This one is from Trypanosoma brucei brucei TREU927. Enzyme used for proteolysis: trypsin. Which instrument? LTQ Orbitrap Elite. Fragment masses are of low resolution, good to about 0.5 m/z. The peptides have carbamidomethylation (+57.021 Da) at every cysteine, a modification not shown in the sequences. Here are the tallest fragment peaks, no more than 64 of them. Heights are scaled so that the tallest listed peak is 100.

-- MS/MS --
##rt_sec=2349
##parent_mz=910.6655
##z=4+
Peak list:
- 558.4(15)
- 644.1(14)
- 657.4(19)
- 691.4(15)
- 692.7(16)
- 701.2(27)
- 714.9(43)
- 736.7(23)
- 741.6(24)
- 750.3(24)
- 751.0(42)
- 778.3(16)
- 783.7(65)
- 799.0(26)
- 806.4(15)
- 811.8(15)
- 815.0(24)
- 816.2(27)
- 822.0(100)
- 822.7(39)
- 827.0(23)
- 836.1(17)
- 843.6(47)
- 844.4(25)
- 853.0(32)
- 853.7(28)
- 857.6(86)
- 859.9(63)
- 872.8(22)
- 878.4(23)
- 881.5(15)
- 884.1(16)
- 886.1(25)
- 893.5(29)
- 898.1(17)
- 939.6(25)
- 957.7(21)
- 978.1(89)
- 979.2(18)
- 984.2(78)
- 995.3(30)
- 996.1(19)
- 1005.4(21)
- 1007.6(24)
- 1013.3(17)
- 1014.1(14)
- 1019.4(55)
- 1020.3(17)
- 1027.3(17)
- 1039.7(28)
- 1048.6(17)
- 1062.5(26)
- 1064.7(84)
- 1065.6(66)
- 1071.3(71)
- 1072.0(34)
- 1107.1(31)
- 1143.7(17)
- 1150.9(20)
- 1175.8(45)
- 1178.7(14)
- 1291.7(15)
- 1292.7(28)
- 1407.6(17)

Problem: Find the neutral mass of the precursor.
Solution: 3638.633 Da, from (m/z − 1.00728) × 4.

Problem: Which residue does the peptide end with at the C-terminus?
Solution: That is lysine (K).

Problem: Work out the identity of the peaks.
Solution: y6 (691.4), y7 +D (806.4), y8 +S (893.5), y9 +N (1007.6), y10 +G (1064.7), y12 +DL (1292.7), y13 +D (1407.6), y18²⁺ (978.1), y19²⁺ +W (1071.3), y26³⁺ (995.3), b6 (657.4), b11 (1291.7), b14²⁺ +HAW (843.6), b17²⁺ +PLL (1005.4), b18²⁺ +S (1048.6), b21³⁺ +HDD (822.0), b22³⁺ +L (859.9), b26³⁺ (984.2), b18-H2O²⁺ (1039.7), b20³⁺ or y21³⁺ (783.7), y10 iso1 (1065.6)

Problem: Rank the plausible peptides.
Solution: VDSFHANTQYQHAWPLLSHDDLGNSDQSNNTK (99%)

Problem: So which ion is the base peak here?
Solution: m/z: 822.0 | Ion: b21³⁺ | Description: the first 21 residues (VDSFHANTQYQHAWPLLSHDD), charge 3+

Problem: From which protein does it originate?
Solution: Uncharacterized protein (Tb11.02.3180, Q385L8), residues 53 to 84.

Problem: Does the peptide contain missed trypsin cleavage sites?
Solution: The peptide contains none.